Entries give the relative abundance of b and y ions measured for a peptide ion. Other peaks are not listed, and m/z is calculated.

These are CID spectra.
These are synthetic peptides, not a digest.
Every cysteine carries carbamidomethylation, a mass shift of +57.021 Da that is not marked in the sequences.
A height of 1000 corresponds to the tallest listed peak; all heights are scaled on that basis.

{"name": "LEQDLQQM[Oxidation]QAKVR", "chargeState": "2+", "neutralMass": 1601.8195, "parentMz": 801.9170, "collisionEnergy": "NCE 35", "Mz": [274.187,402.282,473.319,486.219,559.311,599.304,601.378,616.824,680.854,727.362,745.375,748.413,876.472,1004.531,1117.615,1201.552,1232.642,1428.715], "rel_int": [222,222,222,222,556,222,222,222,1000,333,222,333,444,556,333,111,111,222], "assignment": ["y2","y3","y4","b4","y9++","b5","y5","y10++","y11++","b6","y12++","y6","y7","y8","y9","b10","y10","b12"]}

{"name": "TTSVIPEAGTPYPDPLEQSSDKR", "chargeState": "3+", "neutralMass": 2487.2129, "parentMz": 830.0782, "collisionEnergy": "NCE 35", "Mz": [389.203,502.287,530.275,766.373,799.420,816.897,845.408,880.926,957.489,993.974,1050.516,1059.543,1100.050,1143.566], "rel_int": [20,60,10,50,20,20,50,20,10,1000,100,10,10,100], "assignment": ["b4","b5","y9++","y13++","b8","y14++","y15++","y16++","b10","y18++","y19++","y9","y20++","y21++"]}

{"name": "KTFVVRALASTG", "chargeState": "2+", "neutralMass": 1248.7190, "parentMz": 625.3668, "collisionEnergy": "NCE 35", "Mz": [230.150,264.119,335.156,377.218,437.261,448.240,458.292,476.287,493.811,519.277,537.327,561.319,575.355,587.851,675.378,731.456,774.447,802.493,873.515,915.577,986.615,1020.584,1073.647,1121.631], "rel_int": [62,49,49,25,25,37,259,86,346,74,481,111,136,852,247,111,395,62,271,481,271,679,74,1000], "assignment": ["b2","y3","y4","b3","y9++","y5","b8++","b4","b9++","y6","b10++","y11++","b5","b11++","y7","b6","y8","b7","y9","b8","b9","y10","b10","y11"]}